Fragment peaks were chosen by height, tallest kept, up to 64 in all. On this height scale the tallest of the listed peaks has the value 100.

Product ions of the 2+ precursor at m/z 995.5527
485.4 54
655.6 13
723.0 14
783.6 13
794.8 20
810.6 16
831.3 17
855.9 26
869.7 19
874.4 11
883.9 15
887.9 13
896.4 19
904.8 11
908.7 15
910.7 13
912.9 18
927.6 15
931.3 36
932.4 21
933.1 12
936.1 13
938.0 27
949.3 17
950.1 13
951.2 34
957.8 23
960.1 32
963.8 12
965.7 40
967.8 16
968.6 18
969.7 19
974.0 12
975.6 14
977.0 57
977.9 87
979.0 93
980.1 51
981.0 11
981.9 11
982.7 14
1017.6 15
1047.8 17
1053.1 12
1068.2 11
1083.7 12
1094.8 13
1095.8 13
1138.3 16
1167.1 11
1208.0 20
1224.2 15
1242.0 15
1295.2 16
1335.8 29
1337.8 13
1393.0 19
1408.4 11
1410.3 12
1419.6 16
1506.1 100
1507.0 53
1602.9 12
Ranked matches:
#1 DLDPAALALDVLQGIPAAAR | 90%
PTMs: none
Chemical formula: C88H148N24O28
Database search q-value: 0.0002
Neutral mass: 1989.091 Da
Residues the ladder does not order: D1-V11, A17-R20
Annotated peaks:
  1506.1 b15
  485.4 y5
  1507.0 b15 13C
  1335.8 b13
  1208.0 b12
  1393.0 b14
  1094.8 b11
  655.6 y7
  783.6 y8
  1602.9 b16

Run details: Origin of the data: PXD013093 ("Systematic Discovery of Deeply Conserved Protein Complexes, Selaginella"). Sample: Selaginella moellendorffii. Native extract in Tris/NaCl/NP40 buffer; SEC or triple-column ion exchange (PolyWax, PolyWax, PolyCAT) HPLC fractionation; SP3 or ultrafiltration buffer exchange, reduction/alkylation, trypsin digest, C18 desalting; 75 min data-dependent LC-MS/MS on Orbitrap Fusion/Lumos. Sample conditions: run type: fraction series; material: green tissue; extract: native protein extract, size exclusion chromatography; fraction: SEC fraction 12. Digestion was done with trypsin. Mass spectrometer used: Orbitrap Fusion Lumos. Fragment tolerance: 0.5 m/z.